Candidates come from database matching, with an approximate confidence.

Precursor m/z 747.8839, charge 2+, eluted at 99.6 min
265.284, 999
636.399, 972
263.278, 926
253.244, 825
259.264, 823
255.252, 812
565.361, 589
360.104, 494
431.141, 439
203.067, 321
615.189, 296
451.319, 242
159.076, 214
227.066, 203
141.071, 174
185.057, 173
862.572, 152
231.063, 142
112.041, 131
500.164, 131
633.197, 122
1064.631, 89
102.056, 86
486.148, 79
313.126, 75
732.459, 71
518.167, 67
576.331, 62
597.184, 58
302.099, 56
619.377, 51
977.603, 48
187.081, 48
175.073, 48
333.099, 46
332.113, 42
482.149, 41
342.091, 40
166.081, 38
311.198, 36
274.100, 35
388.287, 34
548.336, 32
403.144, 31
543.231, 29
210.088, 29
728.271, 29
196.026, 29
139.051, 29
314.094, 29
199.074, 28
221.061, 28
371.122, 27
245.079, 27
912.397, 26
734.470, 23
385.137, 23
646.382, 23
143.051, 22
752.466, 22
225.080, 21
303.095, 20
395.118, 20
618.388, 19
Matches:
#1 [Acetyl]-SDDASDIIANK[TMTpro] - 99%
Modifications: acetylation on the N-terminus and a TMTpro tag on K11 | Chemical formula: C56[13C]7H104N14[15N]2O25 | Calculated mass: 1493.7534 Da | Intensity explained: 40% | Bonds covered: 8 of 10 | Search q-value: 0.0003
Fragment annotation: y3 (636.40); y2 (565.36); b3 (360.10); b4 (431.14); b6-H2O (615.19); y1 (451.32); b2-H2O (227.07); y5 (862.57); b5-H2O (500.16); b6 (633.20); y7 (1064.63); a1 (102.06); y4-NH3 (732.46); b5 (518.17); int(DDA) (302.10); y3-NH3 (619.38); y6 (977.60); a3 (332.11); b3-H2O (342.09); y2-NH3 (548.34); a4 (403.14); b7-H2O (728.27); b2 (245.08); b9-H2O (912.40); y3-H2O (618.39)

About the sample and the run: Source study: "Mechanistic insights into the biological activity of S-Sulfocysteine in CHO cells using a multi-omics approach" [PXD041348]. Derived from Cricetulus griseus. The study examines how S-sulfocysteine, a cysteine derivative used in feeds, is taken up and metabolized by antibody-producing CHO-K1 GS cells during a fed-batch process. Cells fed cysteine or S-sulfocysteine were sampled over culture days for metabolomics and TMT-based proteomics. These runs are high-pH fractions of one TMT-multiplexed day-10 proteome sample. Protease used: trypsin. The mass spectrometer was timsTOF Pro.